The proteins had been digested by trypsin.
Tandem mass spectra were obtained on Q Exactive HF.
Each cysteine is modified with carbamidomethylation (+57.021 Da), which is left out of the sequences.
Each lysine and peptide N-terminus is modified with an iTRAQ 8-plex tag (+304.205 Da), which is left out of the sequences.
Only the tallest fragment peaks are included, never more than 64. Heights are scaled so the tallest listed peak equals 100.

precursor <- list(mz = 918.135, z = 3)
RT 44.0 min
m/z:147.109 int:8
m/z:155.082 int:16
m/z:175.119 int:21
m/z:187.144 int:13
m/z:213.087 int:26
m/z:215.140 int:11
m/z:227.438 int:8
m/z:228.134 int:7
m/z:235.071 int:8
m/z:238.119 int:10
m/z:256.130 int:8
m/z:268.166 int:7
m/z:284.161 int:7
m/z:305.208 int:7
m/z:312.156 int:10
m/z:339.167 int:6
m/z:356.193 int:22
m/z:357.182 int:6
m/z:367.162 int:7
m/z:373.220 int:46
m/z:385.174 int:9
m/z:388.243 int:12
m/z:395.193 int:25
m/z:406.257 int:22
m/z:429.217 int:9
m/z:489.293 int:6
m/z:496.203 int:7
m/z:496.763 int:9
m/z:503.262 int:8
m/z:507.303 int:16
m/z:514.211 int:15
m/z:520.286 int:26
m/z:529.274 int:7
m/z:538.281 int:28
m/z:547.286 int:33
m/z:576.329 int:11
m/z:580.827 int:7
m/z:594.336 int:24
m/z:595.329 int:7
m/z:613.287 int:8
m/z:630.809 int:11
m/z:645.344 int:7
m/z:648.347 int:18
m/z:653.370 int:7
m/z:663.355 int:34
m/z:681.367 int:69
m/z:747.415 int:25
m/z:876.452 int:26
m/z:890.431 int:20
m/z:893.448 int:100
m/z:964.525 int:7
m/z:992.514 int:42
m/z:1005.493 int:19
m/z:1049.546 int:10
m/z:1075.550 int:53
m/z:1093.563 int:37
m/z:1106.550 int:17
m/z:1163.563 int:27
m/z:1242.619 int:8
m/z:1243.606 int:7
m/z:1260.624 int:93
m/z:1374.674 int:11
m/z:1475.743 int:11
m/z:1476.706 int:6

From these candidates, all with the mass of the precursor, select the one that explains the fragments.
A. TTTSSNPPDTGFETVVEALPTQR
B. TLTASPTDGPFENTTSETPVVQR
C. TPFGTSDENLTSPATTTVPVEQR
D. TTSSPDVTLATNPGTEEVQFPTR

D = TTSSPDVTLATNPGTEEVQFPTR.

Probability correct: 99%
Peak identities:
155.082  internal PG
175.119  y1
187.144  internal TL-28
213.087  internal PD
215.140  internal TL
228.134  internal VQ
238.119  internal PGT-18
256.130  internal PGT
312.156  internal PDV
356.193  y3-17
373.220  y3
406.257  b1
489.293  b2-18
503.262  y8(2+)
507.303  b2
514.211  internal PGTEE
520.286  y4
576.329  b3-18
594.336  b3
630.809  y11(2+)
648.347  y5
653.370  a4
663.355  b4-18
681.367  b4
747.415  y6
876.452  y7
893.448  b6
964.525  a7
992.514  b7
1005.493  y8
1075.550  b8-18
1093.563  b8
1106.550  y9
1163.563  y10
1242.619  y11-18
1243.606  y11-17
1260.624  y11
1374.674  y12
1475.743  b12-17